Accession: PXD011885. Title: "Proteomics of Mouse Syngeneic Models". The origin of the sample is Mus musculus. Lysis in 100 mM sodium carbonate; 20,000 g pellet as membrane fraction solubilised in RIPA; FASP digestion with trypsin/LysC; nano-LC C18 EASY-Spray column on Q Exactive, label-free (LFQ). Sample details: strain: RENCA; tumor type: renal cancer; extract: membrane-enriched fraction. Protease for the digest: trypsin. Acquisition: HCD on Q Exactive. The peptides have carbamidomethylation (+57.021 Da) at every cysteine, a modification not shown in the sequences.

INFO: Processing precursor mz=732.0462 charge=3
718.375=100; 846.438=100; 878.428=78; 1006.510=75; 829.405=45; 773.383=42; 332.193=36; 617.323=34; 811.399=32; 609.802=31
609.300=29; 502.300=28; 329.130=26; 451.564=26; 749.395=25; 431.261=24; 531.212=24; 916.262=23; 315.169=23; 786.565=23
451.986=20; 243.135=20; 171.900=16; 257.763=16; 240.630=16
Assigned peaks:
| m/z | ion |
|---|---|
| 332.193 | y(3) +NAK |
| 431.261 | y(4) +V |
| 502.300 | y(5) +A |
| 617.323 | y(6) +D |
| 718.375 | y(7) +T |
| 846.438 | y(8) +Q |
| 243.135 | b(2) +LE |
| 749.395 | b(6) |
| 878.428 | b(7) +E |
| 1006.510 | b(8) +Q |
| 315.169 | y(3)-NH3 |
| 829.405 | y(8)-NH3 |
| 609.300 | b(10)-H2O 2+ |
| 609.802 | b(10)-NH3 2+ |
Proposed peptide: LELHQQEQQTLQTDAVNAK, probability 99%
Modifications: none; Molecular formula: C92H152N28O34; Theoretical neutral mass: 2193.1026 Da; Share of listed intensity explained: 71%; Source protein: Transmembrane and coiled-coil domain protein 3 (Tmcc3, Q8R310); Taxon: Mus musculus; Order not fixed by the main ion series: L1-E2, L3-Q6, Q9-L11, N17-K19